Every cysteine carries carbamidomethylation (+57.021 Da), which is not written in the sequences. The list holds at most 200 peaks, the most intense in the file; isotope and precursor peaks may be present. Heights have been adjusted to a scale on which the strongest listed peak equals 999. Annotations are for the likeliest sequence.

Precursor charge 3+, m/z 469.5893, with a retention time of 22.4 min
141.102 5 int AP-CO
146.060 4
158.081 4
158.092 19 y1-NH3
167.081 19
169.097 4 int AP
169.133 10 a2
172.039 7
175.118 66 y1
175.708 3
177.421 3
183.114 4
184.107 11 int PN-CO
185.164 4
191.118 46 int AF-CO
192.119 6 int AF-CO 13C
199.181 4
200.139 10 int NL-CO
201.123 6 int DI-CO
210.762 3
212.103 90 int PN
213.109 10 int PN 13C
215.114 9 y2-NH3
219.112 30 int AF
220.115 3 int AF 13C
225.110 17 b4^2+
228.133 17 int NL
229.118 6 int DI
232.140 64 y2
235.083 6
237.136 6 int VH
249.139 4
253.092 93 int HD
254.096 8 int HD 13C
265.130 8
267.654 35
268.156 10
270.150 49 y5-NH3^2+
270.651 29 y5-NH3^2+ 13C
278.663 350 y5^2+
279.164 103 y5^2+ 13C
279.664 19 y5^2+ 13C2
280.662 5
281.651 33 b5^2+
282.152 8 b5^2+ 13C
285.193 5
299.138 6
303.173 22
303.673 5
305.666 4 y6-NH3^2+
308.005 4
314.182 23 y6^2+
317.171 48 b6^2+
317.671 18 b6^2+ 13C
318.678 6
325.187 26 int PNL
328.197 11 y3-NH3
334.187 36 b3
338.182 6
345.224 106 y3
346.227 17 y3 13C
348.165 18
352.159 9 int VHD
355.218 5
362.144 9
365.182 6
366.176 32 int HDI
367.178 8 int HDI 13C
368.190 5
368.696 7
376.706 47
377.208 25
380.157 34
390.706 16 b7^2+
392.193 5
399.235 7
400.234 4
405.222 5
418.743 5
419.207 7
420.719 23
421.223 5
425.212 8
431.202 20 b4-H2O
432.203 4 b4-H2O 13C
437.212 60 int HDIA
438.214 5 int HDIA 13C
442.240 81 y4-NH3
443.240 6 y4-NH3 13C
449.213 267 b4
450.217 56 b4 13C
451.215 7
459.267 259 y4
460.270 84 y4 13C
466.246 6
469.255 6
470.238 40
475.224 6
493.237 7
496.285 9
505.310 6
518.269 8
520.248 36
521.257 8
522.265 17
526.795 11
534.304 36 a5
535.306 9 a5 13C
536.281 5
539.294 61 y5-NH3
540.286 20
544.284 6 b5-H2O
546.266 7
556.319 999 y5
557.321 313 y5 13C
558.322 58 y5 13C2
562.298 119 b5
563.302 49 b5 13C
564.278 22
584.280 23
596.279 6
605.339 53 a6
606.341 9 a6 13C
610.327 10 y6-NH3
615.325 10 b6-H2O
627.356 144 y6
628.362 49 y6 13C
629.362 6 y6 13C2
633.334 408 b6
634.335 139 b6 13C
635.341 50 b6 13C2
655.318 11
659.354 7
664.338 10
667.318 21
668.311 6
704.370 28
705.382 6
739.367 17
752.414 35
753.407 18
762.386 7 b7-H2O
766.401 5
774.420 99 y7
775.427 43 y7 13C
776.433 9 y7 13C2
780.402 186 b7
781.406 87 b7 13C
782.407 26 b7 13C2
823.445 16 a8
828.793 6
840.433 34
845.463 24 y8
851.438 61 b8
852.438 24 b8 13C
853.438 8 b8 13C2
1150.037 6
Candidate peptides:
* PVHDIAFAPNLGR - very strong
Modified residues: none; Chemical formula: C64H99N19O17; Error: -0.4 ppm; Cleavages seen: 10 of 12; Protein match: Nucleoporin SEH1 (SEH1L, Q96EE3); Position in protein: 221-233; Organism: Homo sapiens; Precursor neutral mass: 1405.746 Da; Stretches of unproven order: P1-H3

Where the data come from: Material from Homo sapiens was analysed. Conditions of this sample: run type: fraction series; strain: Jurkat; material: cell lysate; extract: ubiquitinated peptides (COFRADIC enrichment); method: Q Exactive. Fragment ions were generated by HCD.